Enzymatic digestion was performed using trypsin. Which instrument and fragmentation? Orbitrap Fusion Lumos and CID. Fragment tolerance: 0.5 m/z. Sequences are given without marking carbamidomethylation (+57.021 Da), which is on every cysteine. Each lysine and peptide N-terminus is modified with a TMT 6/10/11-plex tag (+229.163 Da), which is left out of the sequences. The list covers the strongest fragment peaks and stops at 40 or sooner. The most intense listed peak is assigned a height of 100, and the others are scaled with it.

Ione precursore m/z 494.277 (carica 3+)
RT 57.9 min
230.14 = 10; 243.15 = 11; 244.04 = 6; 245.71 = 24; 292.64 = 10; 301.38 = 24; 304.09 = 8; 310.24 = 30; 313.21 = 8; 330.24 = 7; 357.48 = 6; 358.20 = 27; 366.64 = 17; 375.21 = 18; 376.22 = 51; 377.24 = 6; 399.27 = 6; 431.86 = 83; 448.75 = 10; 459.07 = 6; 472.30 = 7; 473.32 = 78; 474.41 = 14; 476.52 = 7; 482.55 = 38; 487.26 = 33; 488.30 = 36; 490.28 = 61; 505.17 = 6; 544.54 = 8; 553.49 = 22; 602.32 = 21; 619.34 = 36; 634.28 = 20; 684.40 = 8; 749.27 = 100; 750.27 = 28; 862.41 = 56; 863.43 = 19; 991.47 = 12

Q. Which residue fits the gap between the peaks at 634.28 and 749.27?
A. Observed difference: 114.99. Matching residue: aspartate (D). Residue mass: 115.03.

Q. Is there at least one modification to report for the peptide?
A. Nope.

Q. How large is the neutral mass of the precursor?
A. The neutral mass is 1479.809 Da, from (m/z − 1.00728) × 3.

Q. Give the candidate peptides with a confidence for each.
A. QEFDLENK - 99%

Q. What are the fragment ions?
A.
245.71 → y2^2
310.24 → y3^2
330.24 → a1
366.64 → y4^2 or b4-H2O^2
375.21 → b4^2
376.22 → y1
377.24 → y1+i
431.86 → b5^2
472.30 → y2-H2O
487.26 → b2
488.30 → precursor-H2O^3
490.28 → y2
553.49 → b7^2 or y7-H2O^2
602.32 → y3-NH3
619.34 → y3
634.28 → b3
749.27 → b4
750.27 → b4+i
862.41 → b5
863.43 → b5+i
991.47 → b6

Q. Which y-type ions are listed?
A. y1, y2 and y3.

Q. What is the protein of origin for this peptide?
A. Phosphoglucomutase-like protein 5 (PGM5, Q15124), residues 178 to 185.